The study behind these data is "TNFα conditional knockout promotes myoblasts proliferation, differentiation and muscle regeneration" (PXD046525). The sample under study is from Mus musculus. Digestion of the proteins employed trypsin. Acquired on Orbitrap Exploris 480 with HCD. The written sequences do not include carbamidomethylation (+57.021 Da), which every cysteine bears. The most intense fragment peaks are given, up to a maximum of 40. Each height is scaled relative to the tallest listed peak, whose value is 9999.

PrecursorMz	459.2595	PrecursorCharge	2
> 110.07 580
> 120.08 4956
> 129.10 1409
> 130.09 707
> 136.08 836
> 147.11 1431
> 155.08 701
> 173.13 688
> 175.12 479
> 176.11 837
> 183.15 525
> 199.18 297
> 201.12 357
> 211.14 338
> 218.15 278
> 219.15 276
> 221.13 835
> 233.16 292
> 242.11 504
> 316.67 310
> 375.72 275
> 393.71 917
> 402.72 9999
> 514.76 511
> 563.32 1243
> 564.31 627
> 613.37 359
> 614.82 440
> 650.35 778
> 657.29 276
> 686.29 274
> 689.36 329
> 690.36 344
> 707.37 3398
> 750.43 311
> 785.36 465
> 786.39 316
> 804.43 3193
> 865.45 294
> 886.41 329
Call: IPGSPFTAK (prob. 0.99)
PTMs: none; Chemical formula: C43H68N10O12; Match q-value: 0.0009; Termini: one end was not made by the enzyme; Order taken from the database: P5-T7
Labelled peaks:
> 110.07 580 (?)
> 120.08 4956 (imm. F)
> 129.10 1409 (y1-H2O)
> 130.09 707 (y1-NH3)
> 136.08 836 (?)
> 147.11 1431 (y1)
> 155.08 701 (int. PG)
> 173.13 688 (?)
> 175.12 479 (?)
> 176.11 837 (?)
> 183.15 525 (a2)
> 199.18 297 (?)
> 201.12 357 (y2-NH3)
> 211.14 338 (b2)
> 218.15 278 (y2)
> 219.15 276 (?)
> 221.13 835 (?)
> 233.16 292 (?)
> 242.11 504 (int. PGS)
> 316.67 310 (y6-H2O^2+)
> 375.72 275 (?)
> 393.71 917 (y8-H2O^2+)
> 402.72 9999 (y8^2+)
> 514.76 511 (?)
> 563.32 1243 (y5)
> 564.31 627 (?)
> 613.37 359 (?)
> 614.82 440 (?)
> 650.35 778 (y6)
> 657.29 276 (?)
> 686.29 274 (?)
> 689.36 329 (y7-H2O)
> 690.36 344 (?)
> 707.37 3398 (y7)
> 750.43 311 (?)
> 785.36 465 (?)
> 786.39 316 (?)
> 804.43 3193 (y8)
> 865.45 294 (?)
> 886.41 329 (?)